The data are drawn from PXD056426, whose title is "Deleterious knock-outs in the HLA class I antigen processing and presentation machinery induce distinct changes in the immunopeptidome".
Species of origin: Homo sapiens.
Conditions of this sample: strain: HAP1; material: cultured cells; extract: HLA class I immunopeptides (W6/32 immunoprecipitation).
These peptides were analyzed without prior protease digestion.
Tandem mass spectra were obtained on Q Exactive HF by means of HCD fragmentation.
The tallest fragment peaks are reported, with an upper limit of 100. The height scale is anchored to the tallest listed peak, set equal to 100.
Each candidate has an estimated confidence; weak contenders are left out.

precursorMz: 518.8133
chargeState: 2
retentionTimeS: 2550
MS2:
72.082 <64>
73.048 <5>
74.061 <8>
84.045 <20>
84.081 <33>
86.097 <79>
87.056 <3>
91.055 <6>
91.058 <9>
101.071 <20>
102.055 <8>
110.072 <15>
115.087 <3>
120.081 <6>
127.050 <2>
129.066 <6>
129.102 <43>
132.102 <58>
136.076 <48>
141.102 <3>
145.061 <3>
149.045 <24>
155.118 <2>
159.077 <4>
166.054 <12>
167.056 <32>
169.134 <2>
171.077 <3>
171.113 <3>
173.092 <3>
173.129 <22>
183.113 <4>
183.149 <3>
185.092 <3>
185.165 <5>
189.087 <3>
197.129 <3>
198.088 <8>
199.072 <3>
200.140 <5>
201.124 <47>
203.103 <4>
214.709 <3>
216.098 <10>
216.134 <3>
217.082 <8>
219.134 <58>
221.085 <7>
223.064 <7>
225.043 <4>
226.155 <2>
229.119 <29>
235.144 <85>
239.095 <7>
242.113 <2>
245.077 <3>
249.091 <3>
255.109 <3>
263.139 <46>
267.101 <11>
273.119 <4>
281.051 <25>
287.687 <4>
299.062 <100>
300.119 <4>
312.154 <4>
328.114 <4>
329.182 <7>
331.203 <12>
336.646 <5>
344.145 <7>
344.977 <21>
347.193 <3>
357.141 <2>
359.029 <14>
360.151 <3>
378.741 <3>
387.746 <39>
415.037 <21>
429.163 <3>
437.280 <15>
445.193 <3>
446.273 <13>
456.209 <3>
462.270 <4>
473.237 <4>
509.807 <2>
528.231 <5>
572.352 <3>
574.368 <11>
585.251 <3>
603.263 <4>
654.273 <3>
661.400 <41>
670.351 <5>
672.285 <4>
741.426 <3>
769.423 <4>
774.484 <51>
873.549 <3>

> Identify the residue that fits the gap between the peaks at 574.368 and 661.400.
Delta = 87.032; match: serine (S) (residue mass 87.032).

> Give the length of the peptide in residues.
9 residues.

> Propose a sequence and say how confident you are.
YVLSKSRAL - 99%

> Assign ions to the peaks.
y1 132.10, y4 446.27, y5 574.37, y5(2+) 287.69, y6 661.40, y6(2+) 331.20, y7 774.48, y7(2+) 387.75, y8 873.55, y8(2+) 437.28, b2 263.14, y7-18(2+) 378.74, a2 235.14, prec-18(2+) 509.81, internal LS-28 173.13, internal LS-18 183.11, internal LS 201.12, internal SK 216.13, V immonium 72.08, K-17 immonium 84.08, L/I immonium 86.10, Y immonium 136.08